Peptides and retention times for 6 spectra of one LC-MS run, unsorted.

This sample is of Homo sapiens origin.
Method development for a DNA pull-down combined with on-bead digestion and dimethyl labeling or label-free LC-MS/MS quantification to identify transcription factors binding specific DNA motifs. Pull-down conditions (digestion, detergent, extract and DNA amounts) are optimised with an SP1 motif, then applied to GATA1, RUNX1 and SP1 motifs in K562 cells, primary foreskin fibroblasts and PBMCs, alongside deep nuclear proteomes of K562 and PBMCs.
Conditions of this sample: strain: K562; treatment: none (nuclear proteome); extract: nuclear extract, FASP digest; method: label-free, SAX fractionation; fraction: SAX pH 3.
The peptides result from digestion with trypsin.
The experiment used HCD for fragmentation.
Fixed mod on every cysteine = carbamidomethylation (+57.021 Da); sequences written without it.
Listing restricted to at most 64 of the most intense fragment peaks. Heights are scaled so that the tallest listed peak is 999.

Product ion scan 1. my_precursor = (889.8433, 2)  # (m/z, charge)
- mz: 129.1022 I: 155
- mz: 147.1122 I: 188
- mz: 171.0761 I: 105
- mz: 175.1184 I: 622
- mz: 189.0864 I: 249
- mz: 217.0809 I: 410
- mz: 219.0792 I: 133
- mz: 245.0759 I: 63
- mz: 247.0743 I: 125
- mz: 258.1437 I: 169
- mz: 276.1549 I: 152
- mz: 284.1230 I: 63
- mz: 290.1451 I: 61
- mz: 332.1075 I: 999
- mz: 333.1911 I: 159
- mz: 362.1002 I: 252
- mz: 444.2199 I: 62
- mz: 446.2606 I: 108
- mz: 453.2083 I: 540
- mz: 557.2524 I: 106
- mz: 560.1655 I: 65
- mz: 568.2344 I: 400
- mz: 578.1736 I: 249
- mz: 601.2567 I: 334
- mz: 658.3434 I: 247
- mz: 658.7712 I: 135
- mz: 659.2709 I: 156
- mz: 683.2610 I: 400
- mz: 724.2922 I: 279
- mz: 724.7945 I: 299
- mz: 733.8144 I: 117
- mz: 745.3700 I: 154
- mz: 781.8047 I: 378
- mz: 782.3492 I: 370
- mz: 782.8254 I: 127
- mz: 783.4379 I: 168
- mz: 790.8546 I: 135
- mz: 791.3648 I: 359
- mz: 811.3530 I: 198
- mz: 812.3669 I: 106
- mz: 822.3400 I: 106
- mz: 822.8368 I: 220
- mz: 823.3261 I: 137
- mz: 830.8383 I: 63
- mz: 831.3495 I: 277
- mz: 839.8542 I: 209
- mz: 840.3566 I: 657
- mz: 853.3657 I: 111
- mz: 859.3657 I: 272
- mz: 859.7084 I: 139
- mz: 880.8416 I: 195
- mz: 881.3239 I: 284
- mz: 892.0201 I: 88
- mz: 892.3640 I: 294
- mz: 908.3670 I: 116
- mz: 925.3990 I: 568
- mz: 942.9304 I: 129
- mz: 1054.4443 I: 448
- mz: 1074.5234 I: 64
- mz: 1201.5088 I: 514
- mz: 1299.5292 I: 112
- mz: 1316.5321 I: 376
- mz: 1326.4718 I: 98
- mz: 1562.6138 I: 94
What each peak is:
175.1184 → y1
290.1451 → y2
453.2083 → y3
568.2344 → y4
683.2610 → y5
811.3530 → y6
925.3990 → y7
1054.4443 → y8
1201.5088 → y9
601.2567 → y9^2+
1316.5321 → y10
658.7712 → y10^2+
724.2922 → y11^2+
1562.6138 → y12
781.8047 → y12^2+
217.0809 → b2
332.1075 → b3
578.1736 → b5
1326.4718 → b11
908.3670 → y7-17
560.1655 → b5-18
189.0864 → a2
880.8416 → precursor-18^2+
881.3239 → precursor-17^2+
219.0792 → int(DM-28)
245.0759 → int(ED)
247.0743 → int(DM)
362.1002 → int(DMD)
659.2709 → y10^2+ iso1
724.7945 → y11^2+ iso1
Peptide call: SEDMDFENKDDYDR (confidence 99%)
Retention time: 29.0 min

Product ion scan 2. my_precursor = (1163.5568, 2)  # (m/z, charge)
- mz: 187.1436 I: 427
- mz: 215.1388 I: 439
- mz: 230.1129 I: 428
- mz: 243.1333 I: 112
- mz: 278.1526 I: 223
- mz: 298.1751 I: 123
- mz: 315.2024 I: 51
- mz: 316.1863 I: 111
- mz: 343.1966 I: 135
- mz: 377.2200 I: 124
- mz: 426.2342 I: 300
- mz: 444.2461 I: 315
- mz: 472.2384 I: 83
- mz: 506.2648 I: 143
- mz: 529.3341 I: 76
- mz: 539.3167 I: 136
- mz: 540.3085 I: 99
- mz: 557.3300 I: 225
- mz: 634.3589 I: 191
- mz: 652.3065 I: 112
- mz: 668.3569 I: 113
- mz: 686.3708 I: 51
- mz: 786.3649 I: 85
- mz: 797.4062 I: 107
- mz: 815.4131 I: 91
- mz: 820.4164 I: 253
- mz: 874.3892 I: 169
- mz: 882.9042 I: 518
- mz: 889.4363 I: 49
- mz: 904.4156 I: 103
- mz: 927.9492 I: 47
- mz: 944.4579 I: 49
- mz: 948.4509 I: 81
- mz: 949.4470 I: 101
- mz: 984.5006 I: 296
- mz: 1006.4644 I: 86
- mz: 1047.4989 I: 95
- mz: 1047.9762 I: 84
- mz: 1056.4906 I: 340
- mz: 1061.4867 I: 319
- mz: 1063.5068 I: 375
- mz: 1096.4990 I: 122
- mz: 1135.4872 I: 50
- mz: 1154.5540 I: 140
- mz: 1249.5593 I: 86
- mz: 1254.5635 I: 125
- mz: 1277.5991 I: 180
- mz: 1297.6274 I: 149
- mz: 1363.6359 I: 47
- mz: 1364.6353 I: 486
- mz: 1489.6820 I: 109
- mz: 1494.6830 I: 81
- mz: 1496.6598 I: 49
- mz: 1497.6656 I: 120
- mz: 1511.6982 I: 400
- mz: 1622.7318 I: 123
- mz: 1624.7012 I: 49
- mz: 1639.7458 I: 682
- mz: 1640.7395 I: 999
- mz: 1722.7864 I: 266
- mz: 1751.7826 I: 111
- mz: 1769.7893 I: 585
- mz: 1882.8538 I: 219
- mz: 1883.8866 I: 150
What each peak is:
278.1526 → y2
377.2200 → y3
506.2648 → y4
634.3589 → y5
820.4164 → y7
1063.5068 → y9
1277.5991 → y11
1364.6353 → y12
1511.6982 → y13
1640.7395 → y14
1769.7893 → y15
1882.8538 → y16
1056.4906 → y18^2+
215.1388 → b2
316.1863 → b3
444.2461 → b4
557.3300 → b5
686.3708 → b6
815.4131 → b7
1494.6830 → y13-17
1622.7318 → y14-18
1751.7826 → y15-18
1047.4989 → y18-18^2+
1047.9762 → y18-17^2+
298.1751 → b3-18
426.2342 → b4-18
539.3167 → b5-18
540.3085 → b5-17
668.3569 → b6-18
797.4062 → b7-18
1489.6820 → b13-17
187.1436 → a2
529.3341 → a5
1154.5540 → precursor-18^2+
230.1129 → int(TQ)
243.1333 → int(IE)
343.1966 → int(ITQ)
472.2384 → int(TQIE)
Peptide call: TITQIEEFSDVNEGEKEVMK (confidence 99%)
Retention time: 90.9 min

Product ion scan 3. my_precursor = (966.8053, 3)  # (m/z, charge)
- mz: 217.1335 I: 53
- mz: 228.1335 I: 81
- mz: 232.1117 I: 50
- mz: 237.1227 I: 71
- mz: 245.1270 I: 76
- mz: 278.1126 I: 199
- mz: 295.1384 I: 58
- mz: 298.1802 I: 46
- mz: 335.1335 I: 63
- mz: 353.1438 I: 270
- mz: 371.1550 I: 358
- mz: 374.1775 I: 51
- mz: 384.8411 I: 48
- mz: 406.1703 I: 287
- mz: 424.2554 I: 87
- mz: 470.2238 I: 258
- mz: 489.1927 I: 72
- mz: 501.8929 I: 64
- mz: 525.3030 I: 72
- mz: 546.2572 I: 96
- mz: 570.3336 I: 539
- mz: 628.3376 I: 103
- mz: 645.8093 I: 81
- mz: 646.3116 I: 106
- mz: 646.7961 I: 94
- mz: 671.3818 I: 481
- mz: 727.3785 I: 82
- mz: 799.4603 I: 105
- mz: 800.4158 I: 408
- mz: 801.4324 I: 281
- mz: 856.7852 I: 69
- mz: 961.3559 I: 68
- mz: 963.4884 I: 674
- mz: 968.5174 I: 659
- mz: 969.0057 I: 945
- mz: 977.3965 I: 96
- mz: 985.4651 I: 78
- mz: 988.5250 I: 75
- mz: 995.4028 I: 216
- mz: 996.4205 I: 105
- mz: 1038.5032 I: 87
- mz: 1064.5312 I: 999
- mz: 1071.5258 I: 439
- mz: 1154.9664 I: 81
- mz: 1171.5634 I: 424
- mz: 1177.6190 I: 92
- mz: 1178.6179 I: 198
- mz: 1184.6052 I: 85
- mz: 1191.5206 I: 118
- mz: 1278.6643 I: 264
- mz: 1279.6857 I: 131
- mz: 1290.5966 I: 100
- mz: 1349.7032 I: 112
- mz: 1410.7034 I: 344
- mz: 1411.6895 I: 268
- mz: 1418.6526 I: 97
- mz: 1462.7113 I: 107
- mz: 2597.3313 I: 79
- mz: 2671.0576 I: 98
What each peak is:
570.3336 → y5
671.3818 → y6
800.4158 → y7
963.4884 → y8
1064.5312 → y9
1177.6190 → y10
1278.6643 → y11
1349.7032 → y12
278.1126 → b2
406.1703 → b3
995.4028 → b8
1191.5206 → b10
1290.5966 → b11
1418.6526 → b12
977.3965 → b8-18
217.1335 → int(PF-28)
228.1335 → int(VQ)
245.1270 → int(PF)
424.2554 → int(PVVQ)
489.1927 → int(PFED)
Peptide call: YNQPFEDTPVVQMATLTYETPQGLR (confidence 99%)
Retention time: 191.9 min

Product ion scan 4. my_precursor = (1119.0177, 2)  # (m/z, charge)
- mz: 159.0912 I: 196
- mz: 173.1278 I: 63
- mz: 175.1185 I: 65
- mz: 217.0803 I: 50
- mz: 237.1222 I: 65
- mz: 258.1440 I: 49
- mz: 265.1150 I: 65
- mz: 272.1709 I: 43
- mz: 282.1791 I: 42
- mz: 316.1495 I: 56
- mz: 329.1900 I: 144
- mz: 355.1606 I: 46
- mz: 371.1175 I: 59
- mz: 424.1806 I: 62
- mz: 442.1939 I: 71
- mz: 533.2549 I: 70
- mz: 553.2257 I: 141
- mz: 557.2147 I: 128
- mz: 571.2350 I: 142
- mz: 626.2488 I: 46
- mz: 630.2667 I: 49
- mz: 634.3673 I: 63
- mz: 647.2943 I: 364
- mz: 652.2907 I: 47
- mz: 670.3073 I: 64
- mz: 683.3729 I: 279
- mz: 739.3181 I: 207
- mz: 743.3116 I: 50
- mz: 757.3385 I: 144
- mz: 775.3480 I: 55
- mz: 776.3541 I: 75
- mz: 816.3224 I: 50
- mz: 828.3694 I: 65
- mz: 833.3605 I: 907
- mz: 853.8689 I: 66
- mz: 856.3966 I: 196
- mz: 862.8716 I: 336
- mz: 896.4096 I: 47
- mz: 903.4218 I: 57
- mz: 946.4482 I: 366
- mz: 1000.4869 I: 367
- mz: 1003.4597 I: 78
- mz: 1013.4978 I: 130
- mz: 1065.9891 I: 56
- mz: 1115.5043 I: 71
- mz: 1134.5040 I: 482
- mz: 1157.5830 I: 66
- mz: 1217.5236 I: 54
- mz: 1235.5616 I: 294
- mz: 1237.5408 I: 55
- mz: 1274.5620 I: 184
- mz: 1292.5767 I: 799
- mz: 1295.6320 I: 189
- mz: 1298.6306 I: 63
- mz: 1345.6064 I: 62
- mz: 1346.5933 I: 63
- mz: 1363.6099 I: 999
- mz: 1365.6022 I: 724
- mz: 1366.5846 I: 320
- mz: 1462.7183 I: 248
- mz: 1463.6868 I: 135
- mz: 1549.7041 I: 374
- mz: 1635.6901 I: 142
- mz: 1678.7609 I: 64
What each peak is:
533.2549 → y4
647.2943 → y5
776.3541 → y6
833.3605 → y7
946.4482 → y8
1134.5040 → y10
1235.5616 → y11
1292.5767 → y12
1363.6099 → y13
1549.7041 → y15
1678.7609 → y16
775.3480 → b8
258.1440 → y2-18
630.2667 → y5-17
816.3224 → y7-17
1217.5236 → y11-18
1274.5620 → y12-18
1345.6064 → y13-18
1346.5933 → y13-17
282.1791 → b3-18
670.3073 → b7-18
757.3385 → b8-18
856.3966 → b9-18
217.0803 → int(SE)
316.1495 → int(SID)
Peptide call: VSIDGSESVAGTGMIGENEQEK (confidence 99%)
Retention time: 64.7 min

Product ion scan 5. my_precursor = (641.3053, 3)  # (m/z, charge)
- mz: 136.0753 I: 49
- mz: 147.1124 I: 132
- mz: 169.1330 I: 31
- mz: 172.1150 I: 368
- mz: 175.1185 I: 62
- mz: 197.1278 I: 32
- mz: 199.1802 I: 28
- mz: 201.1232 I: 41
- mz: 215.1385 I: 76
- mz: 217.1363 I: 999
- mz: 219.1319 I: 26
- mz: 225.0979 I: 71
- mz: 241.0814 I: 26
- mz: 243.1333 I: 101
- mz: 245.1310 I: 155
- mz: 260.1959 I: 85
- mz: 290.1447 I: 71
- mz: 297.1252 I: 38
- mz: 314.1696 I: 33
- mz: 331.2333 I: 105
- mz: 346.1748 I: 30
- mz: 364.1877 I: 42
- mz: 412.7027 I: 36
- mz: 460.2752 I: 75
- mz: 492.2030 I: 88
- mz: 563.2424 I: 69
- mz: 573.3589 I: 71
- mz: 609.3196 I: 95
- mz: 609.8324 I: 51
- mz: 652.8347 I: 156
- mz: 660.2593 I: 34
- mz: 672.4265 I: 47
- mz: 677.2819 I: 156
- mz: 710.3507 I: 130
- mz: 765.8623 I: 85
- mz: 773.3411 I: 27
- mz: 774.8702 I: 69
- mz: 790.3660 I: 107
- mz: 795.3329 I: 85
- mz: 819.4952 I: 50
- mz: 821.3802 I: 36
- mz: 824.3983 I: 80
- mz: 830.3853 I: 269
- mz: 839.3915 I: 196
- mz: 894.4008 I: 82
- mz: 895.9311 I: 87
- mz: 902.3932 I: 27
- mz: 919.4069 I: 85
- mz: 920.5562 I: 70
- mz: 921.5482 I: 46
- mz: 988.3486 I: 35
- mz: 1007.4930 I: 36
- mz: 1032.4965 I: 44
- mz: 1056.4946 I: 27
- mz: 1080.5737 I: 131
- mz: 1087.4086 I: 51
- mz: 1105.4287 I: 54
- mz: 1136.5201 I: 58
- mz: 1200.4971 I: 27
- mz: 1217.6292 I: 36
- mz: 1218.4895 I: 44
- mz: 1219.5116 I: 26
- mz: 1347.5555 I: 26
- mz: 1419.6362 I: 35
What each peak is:
147.1124 → y1
260.1959 → y2
331.2333 → y3
460.2752 → y4
573.3589 → y5
672.4265 → y6
819.4952 → y7
1080.5737 → y9
1217.6292 → y10
609.3196 → y10^2+
652.8347 → y11^2+
710.3507 → y12^2+
774.8702 → y13^2+
839.3915 → y14^2+
895.9311 → y15^2+
245.1310 → b2
765.8623 → y13-18^2+
830.3853 → y14-18^2+
217.1363 → a2
346.1748 → a3
215.1385 → int(IE-28)
225.0979 → int(SH)
243.1333 → int(IE)
314.1696 → int(IEA)
Peptide call: MIEEN(deam)SHCTFVIEALK (confidence 99%)
Retention time: 101.5 min

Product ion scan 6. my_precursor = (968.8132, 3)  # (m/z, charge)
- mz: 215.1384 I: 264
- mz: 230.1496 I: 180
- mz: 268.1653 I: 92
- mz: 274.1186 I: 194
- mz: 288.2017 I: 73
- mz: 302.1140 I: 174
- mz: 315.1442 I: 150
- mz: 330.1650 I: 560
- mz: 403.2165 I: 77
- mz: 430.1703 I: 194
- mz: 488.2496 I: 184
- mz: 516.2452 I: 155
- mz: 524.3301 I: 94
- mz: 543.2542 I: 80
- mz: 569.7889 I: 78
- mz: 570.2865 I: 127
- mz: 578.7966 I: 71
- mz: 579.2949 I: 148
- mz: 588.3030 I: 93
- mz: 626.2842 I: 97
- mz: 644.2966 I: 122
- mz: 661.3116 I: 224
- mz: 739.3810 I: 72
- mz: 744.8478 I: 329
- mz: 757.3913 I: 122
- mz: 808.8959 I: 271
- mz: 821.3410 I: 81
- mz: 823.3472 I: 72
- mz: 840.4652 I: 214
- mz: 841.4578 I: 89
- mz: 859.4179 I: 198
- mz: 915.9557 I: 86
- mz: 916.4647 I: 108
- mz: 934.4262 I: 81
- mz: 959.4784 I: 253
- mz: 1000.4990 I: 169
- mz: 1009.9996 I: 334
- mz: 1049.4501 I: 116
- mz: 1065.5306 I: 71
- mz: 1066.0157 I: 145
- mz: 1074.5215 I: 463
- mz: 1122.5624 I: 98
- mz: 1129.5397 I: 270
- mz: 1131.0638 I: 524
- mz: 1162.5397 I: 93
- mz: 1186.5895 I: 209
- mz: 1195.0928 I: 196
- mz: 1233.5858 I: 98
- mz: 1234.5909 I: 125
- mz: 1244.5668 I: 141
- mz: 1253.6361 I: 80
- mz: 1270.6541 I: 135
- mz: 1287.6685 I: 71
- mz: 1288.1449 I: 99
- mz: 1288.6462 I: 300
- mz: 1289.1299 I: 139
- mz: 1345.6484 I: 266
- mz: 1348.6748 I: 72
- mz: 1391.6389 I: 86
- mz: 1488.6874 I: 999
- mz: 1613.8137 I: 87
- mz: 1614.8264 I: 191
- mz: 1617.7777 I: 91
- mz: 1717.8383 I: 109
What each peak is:
288.2017 → y2
524.3301 → y4
840.4652 → y8
1000.4990 → y9
1129.5397 → y10
1244.5668 → y11
1391.6389 → y12
1488.6874 → y13
744.8478 → y13^2+
808.8959 → y14^2+
1717.8383 → y15
859.4179 → y15^2+
915.9557 → y16^2+
959.4784 → y17^2+
1009.9996 → y18^2+
1131.0638 → y20^2+
1195.0928 → y21^2+
1288.1449 → y22^2+
1345.6484 → y23^2+
215.1384 → b2
330.1650 → b3
516.2452 → b4
644.2966 → b5
757.3913 → b6
1288.6462 → b11
1066.0157 → y19-17^2+
1122.5624 → y20-17^2+
1186.5895 → y21-17^2+
739.3810 → b6-18
488.2496 → a4
230.1496 → int(TK)
274.1186 → int(DW-28)
302.1140 → int(DW)
315.1442 → int(WQ)
403.2165 → int(TSIT)
430.1703 → int(DWQ)
543.2542 → int(LDWQ)
916.4647 → y16^2+ iso1
Peptide call: TLDWQLETSITKPFDECGGTTHVLR (confidence 99%)
Retention time: 133.4 min